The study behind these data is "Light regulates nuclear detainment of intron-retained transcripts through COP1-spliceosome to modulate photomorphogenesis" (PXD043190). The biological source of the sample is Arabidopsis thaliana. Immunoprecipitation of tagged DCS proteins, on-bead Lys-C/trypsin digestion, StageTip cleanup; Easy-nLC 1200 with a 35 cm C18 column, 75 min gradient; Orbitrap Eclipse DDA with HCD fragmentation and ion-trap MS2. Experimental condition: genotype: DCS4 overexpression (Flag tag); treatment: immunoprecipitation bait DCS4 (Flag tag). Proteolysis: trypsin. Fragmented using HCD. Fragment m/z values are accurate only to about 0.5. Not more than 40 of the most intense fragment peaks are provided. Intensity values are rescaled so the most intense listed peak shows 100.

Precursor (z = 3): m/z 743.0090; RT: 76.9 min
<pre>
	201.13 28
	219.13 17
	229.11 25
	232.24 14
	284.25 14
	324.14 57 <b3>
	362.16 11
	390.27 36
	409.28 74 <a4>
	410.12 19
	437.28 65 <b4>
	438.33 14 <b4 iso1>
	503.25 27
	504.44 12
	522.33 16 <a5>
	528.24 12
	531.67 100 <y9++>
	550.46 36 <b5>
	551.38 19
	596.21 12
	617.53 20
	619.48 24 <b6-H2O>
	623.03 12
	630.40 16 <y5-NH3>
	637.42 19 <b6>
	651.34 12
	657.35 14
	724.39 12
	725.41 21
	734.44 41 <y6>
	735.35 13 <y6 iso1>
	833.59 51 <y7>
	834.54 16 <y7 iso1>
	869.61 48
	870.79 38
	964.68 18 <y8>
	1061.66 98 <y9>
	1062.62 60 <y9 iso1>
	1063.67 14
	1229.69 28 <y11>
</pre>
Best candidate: [Gln->pyro-Glu]-QPDLLSMDDPAPMVSELEEK
Confidence: probable, 90%
Not ruled out: none close
Formula: C95H151N21O36S2
Calculated monoisotopic mass: 2226.0072 Da
Bond coverage: 9 of 19